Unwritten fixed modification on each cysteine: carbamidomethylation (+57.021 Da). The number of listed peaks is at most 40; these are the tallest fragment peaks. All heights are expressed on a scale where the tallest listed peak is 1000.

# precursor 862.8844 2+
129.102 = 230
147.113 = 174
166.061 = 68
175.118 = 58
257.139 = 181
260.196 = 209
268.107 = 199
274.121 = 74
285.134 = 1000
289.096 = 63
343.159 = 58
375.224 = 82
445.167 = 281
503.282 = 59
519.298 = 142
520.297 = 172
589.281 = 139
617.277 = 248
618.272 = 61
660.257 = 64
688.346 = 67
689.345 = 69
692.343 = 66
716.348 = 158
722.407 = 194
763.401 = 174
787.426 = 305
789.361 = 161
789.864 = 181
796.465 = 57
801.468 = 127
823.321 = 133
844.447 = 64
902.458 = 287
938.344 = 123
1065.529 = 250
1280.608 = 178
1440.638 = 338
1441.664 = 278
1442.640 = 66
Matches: {"FHCSQYN(deam)GNLQDLK": 0.99}
Modified residues: deamidation on N7
Elemental formula: C74H109N21O25S
Calculated monoisotopic mass: 1723.7624 Da
Explained intensity: 62%
Protein match: Cold shock domain-containing protein E1 (CSDE1, O75534)
Precursor neutral mass: 1723.754 Da
Fragment ions:
y1	147.11
y2	260.20
y3	375.22
y4	503.28
y7	787.43
y8	902.46
y9	1065.53
y11	1280.61
y12	1440.64
y13++	789.36
b2	285.13
b3	445.17
b5	660.26
b6	823.32
b7	938.34
y1-H2O	129.10
a2	257.14
y13++ isotope	789.86

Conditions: Sampled organism(s): Homo sapiens. Experimental condition: run type: fraction series; strain: Hep3B; material: cells; health: hepatocellular carcinoma; method: Q Exactive, data-dependent LC-MS/MS; fraction: fraction 1. Which fragmentation method? HCD.